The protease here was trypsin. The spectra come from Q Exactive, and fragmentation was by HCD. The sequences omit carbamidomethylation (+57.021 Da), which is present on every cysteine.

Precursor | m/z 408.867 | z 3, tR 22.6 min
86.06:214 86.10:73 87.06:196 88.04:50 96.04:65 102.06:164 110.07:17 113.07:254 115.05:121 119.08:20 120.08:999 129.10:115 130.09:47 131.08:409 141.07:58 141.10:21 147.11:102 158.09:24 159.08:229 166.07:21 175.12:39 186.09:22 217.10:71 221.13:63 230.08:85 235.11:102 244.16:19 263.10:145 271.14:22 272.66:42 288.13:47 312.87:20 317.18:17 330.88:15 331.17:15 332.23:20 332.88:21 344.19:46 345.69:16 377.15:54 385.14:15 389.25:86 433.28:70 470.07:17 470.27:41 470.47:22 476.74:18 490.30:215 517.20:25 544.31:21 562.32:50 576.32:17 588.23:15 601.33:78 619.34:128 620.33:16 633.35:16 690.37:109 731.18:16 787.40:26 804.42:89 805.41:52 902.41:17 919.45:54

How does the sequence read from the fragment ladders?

In neutral form, the 3+ precursor at m/z 408.867 has a mass of 1223.579 Da.

y ladder from the C-terminus, baseline water + proton = 19.018:
y1 147.11: +128.09 = K
y ion 389.25: +242.14 = tentatively E + L/I, or K + N, order unknown
y ion 490.30: +101.05 = T
y ion 619.34: +129.04 = E
y ion 690.37: +71.03 = A
y ion 804.42: +114.05 = N
y ion 919.45: +115.03 = D
Taking the last y ion from MH+ leaves 305.14 = a gap of unknown composition

Putting the steps together: <gap 305.14>DNAET<gap 242.14>K. This is not a full sequence.

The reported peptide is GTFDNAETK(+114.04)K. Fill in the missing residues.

Gap 305.14 -> GTF (305.138)
Gap 242.14 -> K(+114.04) (242.138)
Its calculated mass is 1223.578 Da, and the precursor gives 1223.579.

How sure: confident, 99%
Peak assignments: 87.06 -> imm(N), 88.04 -> imm(D), 102.06 -> imm(E), 120.08 -> imm(F), 129.10 -> y1-H2O, 130.09 -> y1-NH3, 131.08 -> a2, 141.07 -> b2-H2O, 147.11 -> y1, 158.09 -> internal NA-CO, 159.08 -> b2, 186.09 -> internal NA, 230.08 -> internal DN, 235.11 -> internal FD-CO, 263.10 -> internal FD, 288.13 -> b3-H2O, 344.19 -> internal TK(+114.04), 345.69 -> y5 2+, 377.15 -> internal FDN, 389.25 -> y2, 490.30 -> y3, 517.20 -> b5-H2O, 601.33 -> y4-H2O, 619.34 -> y4, 690.37 -> y5, 787.40 -> y6-NH3, 804.42 -> y6, 902.41 -> y7-NH3, 919.45 -> y7